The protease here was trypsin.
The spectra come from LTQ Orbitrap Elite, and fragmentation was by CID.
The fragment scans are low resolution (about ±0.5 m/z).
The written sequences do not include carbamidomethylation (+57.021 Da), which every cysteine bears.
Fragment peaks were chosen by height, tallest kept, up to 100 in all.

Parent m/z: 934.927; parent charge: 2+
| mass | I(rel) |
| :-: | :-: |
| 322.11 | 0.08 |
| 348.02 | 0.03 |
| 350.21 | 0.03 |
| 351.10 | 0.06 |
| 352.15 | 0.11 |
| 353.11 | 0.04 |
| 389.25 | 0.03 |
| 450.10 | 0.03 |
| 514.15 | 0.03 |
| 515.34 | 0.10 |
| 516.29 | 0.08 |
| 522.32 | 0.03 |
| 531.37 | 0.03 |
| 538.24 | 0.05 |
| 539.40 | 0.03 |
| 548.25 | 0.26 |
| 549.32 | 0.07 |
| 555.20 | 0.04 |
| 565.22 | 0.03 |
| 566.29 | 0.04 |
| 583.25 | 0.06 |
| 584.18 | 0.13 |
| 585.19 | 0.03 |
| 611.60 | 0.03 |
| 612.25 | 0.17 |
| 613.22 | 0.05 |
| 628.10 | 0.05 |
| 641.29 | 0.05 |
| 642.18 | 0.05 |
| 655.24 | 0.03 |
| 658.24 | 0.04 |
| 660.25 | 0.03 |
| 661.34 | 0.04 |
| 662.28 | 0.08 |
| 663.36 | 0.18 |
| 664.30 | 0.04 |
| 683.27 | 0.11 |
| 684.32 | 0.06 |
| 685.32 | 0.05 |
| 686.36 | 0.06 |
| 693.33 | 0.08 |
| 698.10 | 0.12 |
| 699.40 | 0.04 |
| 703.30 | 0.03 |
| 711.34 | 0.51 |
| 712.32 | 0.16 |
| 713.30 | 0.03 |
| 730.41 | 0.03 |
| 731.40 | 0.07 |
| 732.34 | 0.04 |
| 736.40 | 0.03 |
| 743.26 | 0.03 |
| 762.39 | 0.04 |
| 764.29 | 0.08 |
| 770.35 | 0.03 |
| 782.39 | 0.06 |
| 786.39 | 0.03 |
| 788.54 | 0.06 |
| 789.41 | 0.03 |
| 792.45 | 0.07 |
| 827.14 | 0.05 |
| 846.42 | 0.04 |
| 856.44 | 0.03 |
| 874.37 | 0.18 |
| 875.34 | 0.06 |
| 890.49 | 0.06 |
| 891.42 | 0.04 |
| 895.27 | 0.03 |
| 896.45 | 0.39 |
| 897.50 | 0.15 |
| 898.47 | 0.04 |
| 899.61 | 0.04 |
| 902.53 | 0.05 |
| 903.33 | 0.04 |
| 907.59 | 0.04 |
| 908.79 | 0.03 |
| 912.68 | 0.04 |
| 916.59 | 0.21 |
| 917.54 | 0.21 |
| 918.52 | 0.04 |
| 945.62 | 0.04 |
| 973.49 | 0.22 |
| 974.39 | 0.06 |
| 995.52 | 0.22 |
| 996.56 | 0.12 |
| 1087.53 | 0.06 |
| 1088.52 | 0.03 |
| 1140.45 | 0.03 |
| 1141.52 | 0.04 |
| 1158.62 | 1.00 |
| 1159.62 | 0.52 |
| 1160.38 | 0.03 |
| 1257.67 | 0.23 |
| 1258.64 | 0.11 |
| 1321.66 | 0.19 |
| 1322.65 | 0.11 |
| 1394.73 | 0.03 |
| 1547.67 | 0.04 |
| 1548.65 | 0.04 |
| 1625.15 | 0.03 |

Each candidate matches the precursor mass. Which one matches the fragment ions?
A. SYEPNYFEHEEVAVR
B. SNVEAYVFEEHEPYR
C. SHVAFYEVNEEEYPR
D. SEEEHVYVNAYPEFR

Option D.

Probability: 0.99
Fragment matches:
ion	m/z
y9	1158.62
y9 isotope	1159.62
y5 or b6	711.34
y7	896.45
y4	548.25
y10	1257.67
b8	973.49
y8	995.52
b11	1321.66
b7	874.37
b5	612.25
y7 isotope	897.50
a5	584.18
y11^2	698.10
y8 isotope	996.56
a6	683.27
b11 isotope	1322.65
y10 isotope	1258.64
b6-H2O or y5-H2O	693.33
y4 isotope	549.32
y6	782.39
b7 isotope	875.34
b8 isotope	974.39
b9	1087.53
b5 isotope	613.22
b13	1547.67
a7	846.42
y12^2	762.39
b13 isotope	1548.65
y11	1394.73
b7-H2O	856.44
y4-NH3	531.37
b9 isotope	1088.52